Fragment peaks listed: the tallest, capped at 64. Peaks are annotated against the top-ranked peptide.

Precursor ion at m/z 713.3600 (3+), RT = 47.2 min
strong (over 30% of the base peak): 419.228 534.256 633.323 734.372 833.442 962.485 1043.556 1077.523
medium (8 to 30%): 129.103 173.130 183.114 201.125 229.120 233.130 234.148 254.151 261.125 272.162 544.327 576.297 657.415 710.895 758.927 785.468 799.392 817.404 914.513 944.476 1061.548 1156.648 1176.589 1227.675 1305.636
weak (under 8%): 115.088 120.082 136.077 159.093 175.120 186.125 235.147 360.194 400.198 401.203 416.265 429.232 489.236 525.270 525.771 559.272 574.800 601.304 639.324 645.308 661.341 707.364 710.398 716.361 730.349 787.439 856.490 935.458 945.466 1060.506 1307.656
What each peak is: [(734.372, "y7"), (633.323, "b5"), (962.485, "y9"), (534.256, "y5"), (833.442, "y8"), (1077.523, "b9"), (419.228, "y4"), (817.404, "b7"), (1061.548, "y10"), (1305.636, "b11"), (201.125, "internal-VT"), (129.103, "y1-H2O"), (1176.589, "b10"), (576.297, "b4"), (229.120, "internal-VE"), (261.125, "internal-PY"), (173.130, "internal-VT-CO"), (234.148, "y2"), (233.130, "internal-PY-CO"), (799.392, "b7-H2O"), (944.476, "y9-H2O"), (183.114, "internal-VT-H2O"), (136.077, "imm Y"), (360.194, "internal-PYV"), (945.466, "y9-NH3"), (661.341, "y12²⁺"), (159.093, "imm W"), (489.236, "internal-PYVE"), (707.364, "prec-H2O³⁺"), (429.232, "b3"), (716.361, "y7-H2O"), (559.272, "b4-NH3"), (400.198, "b7-H2O²⁺"), (120.082, "imm F"), (1060.506, "b9-NH3")]
Leading candidate: KNWFGPSPYVEVTVDGQSK, probability 0.99
Mods: none; Molecular formula: C98H144N24O30; Calculated monoisotopic mass: 2137.0480 Da; Matched intensity: 71%; Backbone bonds with an ion: 11 of 18; Protein: E3 ubiquitin-protein ligase Itchy homolog (ITCH, Q96J02); Location: 34-52; Precursor neutral mass: 2137.058 Da; Order not shown by the fragments: K1-W3, P6-S7, P8-Y9, T13-V14, G16-Q17, S18-K19

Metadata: The origin of the sample is Homo sapiens. Enzyme: trypsin. For these spectra the fragmentation method was HCD.